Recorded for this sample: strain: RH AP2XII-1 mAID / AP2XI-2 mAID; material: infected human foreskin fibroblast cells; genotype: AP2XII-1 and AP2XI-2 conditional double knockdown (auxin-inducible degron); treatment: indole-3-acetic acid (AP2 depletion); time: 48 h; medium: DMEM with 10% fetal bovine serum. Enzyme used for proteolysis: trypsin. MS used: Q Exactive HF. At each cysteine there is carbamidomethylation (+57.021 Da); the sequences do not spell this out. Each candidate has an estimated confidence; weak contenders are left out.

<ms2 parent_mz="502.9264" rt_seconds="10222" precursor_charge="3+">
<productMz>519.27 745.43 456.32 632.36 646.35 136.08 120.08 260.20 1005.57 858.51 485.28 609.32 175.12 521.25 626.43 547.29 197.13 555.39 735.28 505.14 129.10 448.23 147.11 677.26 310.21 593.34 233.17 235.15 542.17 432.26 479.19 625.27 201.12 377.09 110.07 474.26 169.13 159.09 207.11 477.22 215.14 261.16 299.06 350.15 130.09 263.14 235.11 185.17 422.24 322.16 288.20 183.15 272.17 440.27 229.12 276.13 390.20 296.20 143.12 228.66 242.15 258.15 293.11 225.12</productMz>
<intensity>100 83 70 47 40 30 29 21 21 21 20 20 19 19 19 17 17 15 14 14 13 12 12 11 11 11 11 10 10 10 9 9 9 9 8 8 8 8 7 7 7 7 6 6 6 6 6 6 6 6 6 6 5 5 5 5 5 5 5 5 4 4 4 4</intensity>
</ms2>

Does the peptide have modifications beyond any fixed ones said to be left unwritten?
None.

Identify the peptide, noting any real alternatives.
WYEECLAVPVIK (confidence 0.99)

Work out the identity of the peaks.
129.10 y1-H2O; 130.09 y1-NH3; 136.08 imm Y; 147.11 y1; 159.09 imm W; 228.66 y4++; 260.20 y2; 296.20 internal VPV; 310.21 internal PVI; 322.16 a2; 350.15 b2; 456.32 y4; 479.19 b3; 555.39 y5; 626.43 y6

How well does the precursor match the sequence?
The mass error is -1.0 ppm, as the calculated m/z is 502.9269.